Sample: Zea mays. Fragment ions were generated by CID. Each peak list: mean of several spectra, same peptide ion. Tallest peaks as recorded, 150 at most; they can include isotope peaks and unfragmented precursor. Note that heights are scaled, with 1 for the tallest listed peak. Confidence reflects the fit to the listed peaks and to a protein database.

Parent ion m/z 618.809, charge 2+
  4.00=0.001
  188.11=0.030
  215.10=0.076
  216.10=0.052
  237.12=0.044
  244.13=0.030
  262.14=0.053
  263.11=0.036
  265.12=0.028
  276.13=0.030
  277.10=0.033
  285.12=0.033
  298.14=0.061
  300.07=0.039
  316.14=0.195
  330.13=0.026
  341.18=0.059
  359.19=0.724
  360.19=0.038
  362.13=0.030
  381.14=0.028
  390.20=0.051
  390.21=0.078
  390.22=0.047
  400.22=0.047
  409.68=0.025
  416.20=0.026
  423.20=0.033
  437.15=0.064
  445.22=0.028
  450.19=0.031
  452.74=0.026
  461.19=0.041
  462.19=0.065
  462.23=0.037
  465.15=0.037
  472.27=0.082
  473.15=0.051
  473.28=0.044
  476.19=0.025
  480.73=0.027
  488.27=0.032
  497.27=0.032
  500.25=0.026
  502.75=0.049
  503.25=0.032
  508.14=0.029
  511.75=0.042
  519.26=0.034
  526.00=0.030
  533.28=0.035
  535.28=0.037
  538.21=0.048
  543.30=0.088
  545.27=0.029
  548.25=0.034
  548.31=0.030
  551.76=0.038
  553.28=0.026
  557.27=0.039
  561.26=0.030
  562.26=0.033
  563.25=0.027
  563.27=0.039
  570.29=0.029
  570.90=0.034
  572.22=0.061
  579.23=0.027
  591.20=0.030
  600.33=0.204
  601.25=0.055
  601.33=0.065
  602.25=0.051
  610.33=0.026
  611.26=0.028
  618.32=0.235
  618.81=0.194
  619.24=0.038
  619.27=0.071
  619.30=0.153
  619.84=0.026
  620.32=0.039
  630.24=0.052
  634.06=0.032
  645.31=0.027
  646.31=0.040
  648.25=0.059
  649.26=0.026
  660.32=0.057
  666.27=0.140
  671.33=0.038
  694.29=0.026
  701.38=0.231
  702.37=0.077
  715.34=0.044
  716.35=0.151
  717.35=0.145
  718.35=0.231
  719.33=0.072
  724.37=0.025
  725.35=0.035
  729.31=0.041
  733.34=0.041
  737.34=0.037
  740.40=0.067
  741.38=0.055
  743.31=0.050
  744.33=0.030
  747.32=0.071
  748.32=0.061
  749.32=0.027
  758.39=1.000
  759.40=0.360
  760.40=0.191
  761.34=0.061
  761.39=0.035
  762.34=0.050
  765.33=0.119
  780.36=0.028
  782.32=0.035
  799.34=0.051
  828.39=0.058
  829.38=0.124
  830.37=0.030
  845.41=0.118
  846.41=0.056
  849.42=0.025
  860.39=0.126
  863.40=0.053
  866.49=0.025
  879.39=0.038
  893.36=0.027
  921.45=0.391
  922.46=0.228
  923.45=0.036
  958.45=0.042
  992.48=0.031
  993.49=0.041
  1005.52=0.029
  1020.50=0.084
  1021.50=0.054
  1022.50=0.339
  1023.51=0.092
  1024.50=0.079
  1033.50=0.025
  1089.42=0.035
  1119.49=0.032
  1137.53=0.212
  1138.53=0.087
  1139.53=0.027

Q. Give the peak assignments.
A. 758.39: y8, 359.19: y3, 921.45: y9, 759.40: y8 iso1, 1022.50: y10, 701.38: y7, 922.46: y9 iso1, 1137.53: y11, 600.33: y6, 316.14: b3, 760.40: y8 iso2, 860.39: b9-H2O, 765.33: b8, 1023.51: y10 iso1, 543.30: y5, 1138.53: y11 iso1, 472.27: y4, 1024.50: y10 iso2, 702.37: y7 iso1, 215.10: b2, 747.32: b8-H2O, 740.40: y8-H2O, 601.33: y6 iso1, 748.32: b8-H2O iso1, 298.14: b3-H2O, 341.18: y3-H2O, 741.38: y8-NH3, 262.14: y2, 502.75: y10-H2O²⁺, 237.12: internal TY-CO, 473.28: y4 iso1, 511.75: y10²⁺, 461.19: b4-H2O, 360.19: y3 iso1, 737.34: a8, 923.45: y9 iso2, 761.39: y8 iso3, 503.25: y10-H2O²⁺ iso1, 1119.49: y11-H2O, 244.13: y2-H2O, 265.12: internal TY, 749.32: b8-H2O iso2, 1139.53: y11 iso2, 694.29: b7

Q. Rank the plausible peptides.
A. VDTYGTGAIPDK, 99%

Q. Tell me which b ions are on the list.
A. b2, b3, b7 and b8.

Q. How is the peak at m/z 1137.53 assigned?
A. For m/z 1137.53, the assignment is y11: the last 11 residues (DTYGTGAIPDK), charge 1+.

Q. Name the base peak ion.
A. m/z 758.39 is due to y8, that is, the last 8 residues (GTGAIPDK), charge 1+.

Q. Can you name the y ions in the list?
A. y2, y3, y4, y5, y6, y7, y8, y9, y10 and y11.